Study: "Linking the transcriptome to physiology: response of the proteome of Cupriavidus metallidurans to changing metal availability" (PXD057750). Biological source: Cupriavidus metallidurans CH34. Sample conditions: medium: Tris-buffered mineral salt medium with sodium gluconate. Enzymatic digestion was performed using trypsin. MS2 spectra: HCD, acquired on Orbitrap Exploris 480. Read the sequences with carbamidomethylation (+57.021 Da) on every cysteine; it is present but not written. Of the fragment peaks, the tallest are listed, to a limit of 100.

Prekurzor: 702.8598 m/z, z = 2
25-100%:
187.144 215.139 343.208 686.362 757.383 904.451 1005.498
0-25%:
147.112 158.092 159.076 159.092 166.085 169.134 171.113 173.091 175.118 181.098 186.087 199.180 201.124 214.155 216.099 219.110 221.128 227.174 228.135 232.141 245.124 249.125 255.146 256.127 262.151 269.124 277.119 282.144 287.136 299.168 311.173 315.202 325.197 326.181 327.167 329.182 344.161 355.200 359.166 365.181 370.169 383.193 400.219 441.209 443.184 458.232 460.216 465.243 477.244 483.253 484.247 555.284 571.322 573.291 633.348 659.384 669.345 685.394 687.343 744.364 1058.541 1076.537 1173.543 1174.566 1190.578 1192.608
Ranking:
1. TLNATFADIDPAR (prob. 99%)
Chemical formula: C61H97N17O21; Theoretical neutral mass: 1403.7045 Da; Bond coverage: 9 of 12; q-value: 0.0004; From protein: Intracellular protease/amidase/DJ-1/PfpI family (Rmet_0310, Q1LRN0); Stretches of unproven order: T1-L2, A7-D8, P11-A12
Fragment assignments: 343.208 y3, 187.144 a2, 904.451 y8, 1005.498 y9, 757.383 y7, 215.139 b2, 1190.578 y11, 175.118 y1, 571.322 y5, 1076.537 y10, 329.182 b3, 158.092 y1-NH3, 269.124 int NAT-H2O, 186.087 int NA, 326.181 y3-NH3, 1173.543 y11-NH3, 287.136 int NAT, 400.219 b4, 228.135 int LN, 458.232 y4, 221.128 int TF-CO, 441.209 y4-NH3, 311.173 b3-H2O, 249.125 int TF, 483.253 b5-H2O, 173.091 int AT, 325.197 y3-H2O, 383.193 b4-NH3, 219.110 int FA